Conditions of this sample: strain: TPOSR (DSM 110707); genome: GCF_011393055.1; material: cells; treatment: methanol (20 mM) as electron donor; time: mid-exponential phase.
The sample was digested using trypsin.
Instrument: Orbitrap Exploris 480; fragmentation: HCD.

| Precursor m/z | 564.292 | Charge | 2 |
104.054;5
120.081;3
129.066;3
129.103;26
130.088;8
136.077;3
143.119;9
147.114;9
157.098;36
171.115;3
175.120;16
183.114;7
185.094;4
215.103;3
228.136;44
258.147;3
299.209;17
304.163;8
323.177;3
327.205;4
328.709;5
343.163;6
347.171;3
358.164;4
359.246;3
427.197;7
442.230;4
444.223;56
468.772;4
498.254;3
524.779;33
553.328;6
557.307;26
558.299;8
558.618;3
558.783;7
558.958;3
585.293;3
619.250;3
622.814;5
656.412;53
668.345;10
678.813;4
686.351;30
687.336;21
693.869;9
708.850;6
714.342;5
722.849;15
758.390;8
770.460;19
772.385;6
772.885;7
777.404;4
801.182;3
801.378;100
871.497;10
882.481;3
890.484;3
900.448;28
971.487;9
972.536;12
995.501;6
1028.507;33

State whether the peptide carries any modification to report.
No modification to report.

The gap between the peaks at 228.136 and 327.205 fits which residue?
Peak-to-peak difference 99.069; matches valine (V), residue mass 99.068.

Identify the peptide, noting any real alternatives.
- VGAVDELPGDR	confident, 99%

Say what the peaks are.
129.066 → int(GA)
129.103 → a2
143.119 → int(AV-CO)
157.098 → b2
171.115 → int(AV)
175.120 → y1
215.103 → int(VD)
228.136 → b3
299.209 → a4
327.205 → b4
343.163 → int(GAVD)
347.171 → y3
358.164 → int(DEL)
427.197 → y4-NH3
442.230 → b5
444.223 → y4
557.307 → y5
668.345 → y6-H2O
686.351 → y6
801.378 → y7
900.448 → y8
971.487 → y9
1028.507 → y10

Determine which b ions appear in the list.
b2, b3, b4 and b5.